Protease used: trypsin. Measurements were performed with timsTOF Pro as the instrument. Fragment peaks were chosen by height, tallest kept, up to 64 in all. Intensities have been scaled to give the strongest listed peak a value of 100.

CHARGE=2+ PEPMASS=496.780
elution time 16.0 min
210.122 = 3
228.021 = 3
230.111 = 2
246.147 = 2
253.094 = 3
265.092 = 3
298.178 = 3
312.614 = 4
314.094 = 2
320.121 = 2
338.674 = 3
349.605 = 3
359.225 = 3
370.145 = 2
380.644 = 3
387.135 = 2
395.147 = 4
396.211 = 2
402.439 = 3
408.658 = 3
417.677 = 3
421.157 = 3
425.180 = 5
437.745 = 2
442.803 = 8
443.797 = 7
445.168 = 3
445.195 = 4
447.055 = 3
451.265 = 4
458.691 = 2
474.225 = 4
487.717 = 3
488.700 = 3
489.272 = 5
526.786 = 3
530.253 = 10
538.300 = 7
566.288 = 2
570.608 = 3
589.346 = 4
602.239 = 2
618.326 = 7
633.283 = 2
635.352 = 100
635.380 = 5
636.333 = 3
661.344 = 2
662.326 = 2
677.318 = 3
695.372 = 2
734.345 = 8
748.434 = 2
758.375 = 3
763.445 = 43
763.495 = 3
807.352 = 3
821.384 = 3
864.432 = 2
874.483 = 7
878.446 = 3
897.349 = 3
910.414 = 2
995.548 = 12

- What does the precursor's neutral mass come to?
  Subtract 1.00728 from the m/z and multiply the result by 2: 991.545 Da.

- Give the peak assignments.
  y_3 +LYR (451.27); y_4 +S (538.30); y_5 +P (635.35); y_6 +K (763.45); b_2 +TQ (230.11); y_5-NH3 (618.33); y_7-NH3 (874.48); y_7-NH3^2+ (437.75); internal PSL (298.18)

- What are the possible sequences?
  #1 TQKPSLYR - 0.99

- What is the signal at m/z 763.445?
  What appears at m/z 763.445 is y_6, namely the last 6 residues (KPSLYR), charge 1+.